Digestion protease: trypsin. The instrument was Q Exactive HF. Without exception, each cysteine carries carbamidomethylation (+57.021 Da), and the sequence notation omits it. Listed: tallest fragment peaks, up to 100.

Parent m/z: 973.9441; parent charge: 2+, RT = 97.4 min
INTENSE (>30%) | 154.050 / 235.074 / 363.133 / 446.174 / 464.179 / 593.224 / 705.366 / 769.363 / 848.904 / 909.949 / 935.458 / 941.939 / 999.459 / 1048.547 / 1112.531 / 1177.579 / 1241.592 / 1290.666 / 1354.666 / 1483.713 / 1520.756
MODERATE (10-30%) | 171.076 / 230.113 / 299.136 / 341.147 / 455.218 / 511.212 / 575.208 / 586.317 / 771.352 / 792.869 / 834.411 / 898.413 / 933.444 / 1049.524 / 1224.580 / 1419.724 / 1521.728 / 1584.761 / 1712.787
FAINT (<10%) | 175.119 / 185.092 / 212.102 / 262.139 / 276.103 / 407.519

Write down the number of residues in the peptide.
The peptide is 16 residues long.

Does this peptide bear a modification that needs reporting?
Yes. On the peptide: oxidation on M2 and oxidation on M12.

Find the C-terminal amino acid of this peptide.
Lysine (K).

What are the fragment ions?
171.076 is b2-CH4SO, 212.102 is int. QT-H2O, 230.113 is int. QT, 235.074 is b2, 262.139 is y2, 276.103 is int. M(ox)Q, 299.136 is b3-CH4SO, 363.133 is b3, 446.174 is b4-H2O, 464.179 is b4, 575.208 is b5-H2O, 593.224 is b5, 705.366 is y6-CH4SO, 769.363 is y6, 771.352 is b7-CH4SO, 792.869 is y13^2, 834.411 is y7-CH4SO, 898.413 is y7, 935.458 is y8-CH4SO, 999.459 is y8, 1048.547 is y9-CH4SO, 1112.531 is y9, 1177.579 is y10-CH4SO, 1224.580 is y10-NH3, 1241.592 is y10, 1290.666 is y11-CH4SO, 1354.666 is y11, 1483.713 is y12, 1520.756 is y13-CH4SO, 1584.761 is y13, 1712.787 is y14

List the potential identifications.
#1 SM(ox)QTELEITEGM(ox)RFDK [0.99]

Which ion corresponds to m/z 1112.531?
That's y9 at m/z 1112.531, in other words the last 9 residues (ITEGMRFDK), charge 1+.

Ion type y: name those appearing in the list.
y2, y6, y7, y8, y9, y10, y11, y12, y13 and y14.

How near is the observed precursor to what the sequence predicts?
Against the calculated m/z of 973.9453, the error is -1.3 ppm.

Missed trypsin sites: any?
1, namely after R13.